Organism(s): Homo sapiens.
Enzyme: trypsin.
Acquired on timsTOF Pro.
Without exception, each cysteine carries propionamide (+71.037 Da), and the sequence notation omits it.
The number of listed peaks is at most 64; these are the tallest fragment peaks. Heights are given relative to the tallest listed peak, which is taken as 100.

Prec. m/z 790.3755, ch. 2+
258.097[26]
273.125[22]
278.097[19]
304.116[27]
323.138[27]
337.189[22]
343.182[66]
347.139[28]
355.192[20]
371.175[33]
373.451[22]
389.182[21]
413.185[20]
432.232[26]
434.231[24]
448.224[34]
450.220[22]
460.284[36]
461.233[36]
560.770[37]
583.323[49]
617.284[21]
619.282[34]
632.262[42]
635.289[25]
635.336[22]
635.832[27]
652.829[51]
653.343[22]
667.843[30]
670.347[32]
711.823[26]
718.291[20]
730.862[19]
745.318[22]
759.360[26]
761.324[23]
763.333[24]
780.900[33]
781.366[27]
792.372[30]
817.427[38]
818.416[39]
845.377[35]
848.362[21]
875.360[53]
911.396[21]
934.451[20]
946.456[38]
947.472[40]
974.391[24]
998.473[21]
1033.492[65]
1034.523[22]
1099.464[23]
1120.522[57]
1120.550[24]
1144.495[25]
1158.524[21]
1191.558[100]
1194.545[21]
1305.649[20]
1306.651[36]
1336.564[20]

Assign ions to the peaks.
583.323	y5
670.347	y6 +S
817.427	y7 +F
946.456	y8 +E
1033.492	y9 +S
1120.522	y10 +S
560.770	y10^2
1191.558	y11 +A
652.829	y12^2 +L
389.182	b3 +CTL
763.333	b7
632.262	b11^2
371.175	b3-H2O
745.318	b7-H2O
781.366	p-H2O^2
304.116	int. SSE

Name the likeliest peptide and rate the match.
CTLASSEFSHEAVK (firm, 99%)

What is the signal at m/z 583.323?
m/z 583.323 corresponds to y5, i.e. the last 5 residues (HEAVK), charge 1+.

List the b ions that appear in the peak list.
b3, b7 and b11.

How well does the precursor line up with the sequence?
We calculate m/z 790.3747, so the error is +1.0 ppm.

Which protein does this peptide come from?
AP-2 complex subunit alpha-1 (AP2A1, O95782), residues 354 to 367; number of other genes with the same peptide: 1.